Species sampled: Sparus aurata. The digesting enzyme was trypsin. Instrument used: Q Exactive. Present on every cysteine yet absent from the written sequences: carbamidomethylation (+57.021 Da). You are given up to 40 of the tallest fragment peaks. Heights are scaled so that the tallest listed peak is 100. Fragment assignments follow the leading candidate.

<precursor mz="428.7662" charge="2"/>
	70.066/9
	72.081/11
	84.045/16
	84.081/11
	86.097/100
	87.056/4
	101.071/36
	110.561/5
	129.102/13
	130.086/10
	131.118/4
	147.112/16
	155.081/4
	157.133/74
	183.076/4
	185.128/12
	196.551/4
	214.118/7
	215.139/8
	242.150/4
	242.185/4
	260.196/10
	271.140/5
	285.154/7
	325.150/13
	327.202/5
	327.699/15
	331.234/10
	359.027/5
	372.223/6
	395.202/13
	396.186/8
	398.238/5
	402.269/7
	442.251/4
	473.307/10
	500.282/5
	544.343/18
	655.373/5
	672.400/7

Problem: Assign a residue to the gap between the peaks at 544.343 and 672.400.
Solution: Measured gap 128.057 versus residue mass 128.059: a match to glutamine (Q).

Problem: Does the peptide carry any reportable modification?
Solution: Nope.

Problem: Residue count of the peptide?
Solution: It contains 9 residues.

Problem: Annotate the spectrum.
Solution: imm L/I at 86.097 | a2 at 157.133 | imm Q at 101.071 | y6 at 544.343 | y1 at 147.112 | imm Q-NH3 at 84.045 | y1-H2O at 129.102 | b2 at 185.128 | imm K-NH3 at 84.081 | y3 at 331.234 | y5 at 473.307 | y2 at 260.196 | y1-NH3 at 130.086 | int(AAA) at 214.118 | int(AAAA) at 285.154 | y4 at 402.269 | y7 at 672.400 | int(QAA) at 271.140 | y7-NH3 at 655.373 | int(AAAL) at 327.202 | int(LQ) at 242.150 | y2-H2O at 242.185

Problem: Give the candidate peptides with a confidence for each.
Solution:
* ALQAAAALK [very strong, 99%]

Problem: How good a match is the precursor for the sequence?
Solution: Expected m/z 428.7662; deviation +0.1 ppm.

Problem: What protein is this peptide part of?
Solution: long-chain-fatty-acid--CoA ligase (zgc:101540, A0A671VUI8), residues 94 to 102.

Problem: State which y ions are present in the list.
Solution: y1, y2, y3, y4, y5, y6 and y7.